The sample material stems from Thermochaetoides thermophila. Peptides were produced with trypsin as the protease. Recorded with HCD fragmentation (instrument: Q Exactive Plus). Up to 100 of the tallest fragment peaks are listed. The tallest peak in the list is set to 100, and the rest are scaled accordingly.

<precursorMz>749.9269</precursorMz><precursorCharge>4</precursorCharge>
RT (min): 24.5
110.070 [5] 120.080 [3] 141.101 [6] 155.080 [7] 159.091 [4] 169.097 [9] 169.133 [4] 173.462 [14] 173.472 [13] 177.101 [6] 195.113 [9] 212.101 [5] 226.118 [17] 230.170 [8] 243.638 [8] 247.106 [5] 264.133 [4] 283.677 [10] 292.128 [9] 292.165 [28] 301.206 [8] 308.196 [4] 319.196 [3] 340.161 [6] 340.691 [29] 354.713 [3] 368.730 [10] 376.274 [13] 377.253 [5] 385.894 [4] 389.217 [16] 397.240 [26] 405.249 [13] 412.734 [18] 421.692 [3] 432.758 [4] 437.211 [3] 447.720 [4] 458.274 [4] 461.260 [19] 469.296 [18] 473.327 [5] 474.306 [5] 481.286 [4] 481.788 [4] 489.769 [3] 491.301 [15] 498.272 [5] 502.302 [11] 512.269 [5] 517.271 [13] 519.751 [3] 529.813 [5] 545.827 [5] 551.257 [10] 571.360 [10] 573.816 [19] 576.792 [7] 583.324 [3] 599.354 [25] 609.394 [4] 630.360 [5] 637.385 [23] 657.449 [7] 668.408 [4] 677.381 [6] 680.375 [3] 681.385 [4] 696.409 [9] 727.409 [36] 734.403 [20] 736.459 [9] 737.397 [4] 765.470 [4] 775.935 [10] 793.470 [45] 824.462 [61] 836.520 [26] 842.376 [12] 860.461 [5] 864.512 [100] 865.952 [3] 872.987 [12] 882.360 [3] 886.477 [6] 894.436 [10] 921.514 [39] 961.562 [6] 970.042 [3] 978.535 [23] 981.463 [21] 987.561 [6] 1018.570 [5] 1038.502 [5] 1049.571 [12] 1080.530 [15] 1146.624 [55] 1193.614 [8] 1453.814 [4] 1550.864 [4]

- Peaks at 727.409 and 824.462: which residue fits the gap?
  The residue matching the gap of 97.053 is proline (P), residue mass 97.053.

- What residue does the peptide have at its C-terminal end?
  Arginine, R.

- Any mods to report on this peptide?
  Yes. To report: a TMT 6/10/11-plex tag on the N-terminus.

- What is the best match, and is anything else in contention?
  (tmt)-APAPAVGAPPPPPPPPPIPAGPPPIPSSAR [high]

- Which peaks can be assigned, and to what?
  y5 (517.27), y6 (630.36), y7 (727.41), y8 (824.46), y8^2 (412.73), y9 (921.51), y9^2 (461.26), y10 (978.54), y10^2 (489.77), y11 (1049.57), y12 (1146.62), y12^2 (573.82), y15 (1453.81), y16 (1550.86), y16^2 (775.94), y18^2 (872.99), y20^2 (970.04), y21^2 (1018.57), b1 (301.21), b3 (469.30), b5 (637.39), b6 (736.46), b7 (793.47), b8 (864.51), b9 (961.56), a5 (609.39), a8 (836.52), internal-PA-CO (141.10), internal-GP (155.08), internal-PA (169.10), internal-PP (195.11), internal-GAP (226.12), internal-PPP (292.17), internal-PPI (308.20), internal-PPPP (389.22), internal-PPPI (405.25), internal-PPPPI (502.30), internal-PPPPPP (583.32), internal-PPPPPI (599.35), intact tag (230.17)

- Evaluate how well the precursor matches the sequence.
  m/z (calc) = 749.9285; error = -2.2 ppm.

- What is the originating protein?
  Putative myosin I binding protein (CTHT_0037770, G0S869, Chaetomium thermophilum), residues 653 to 682.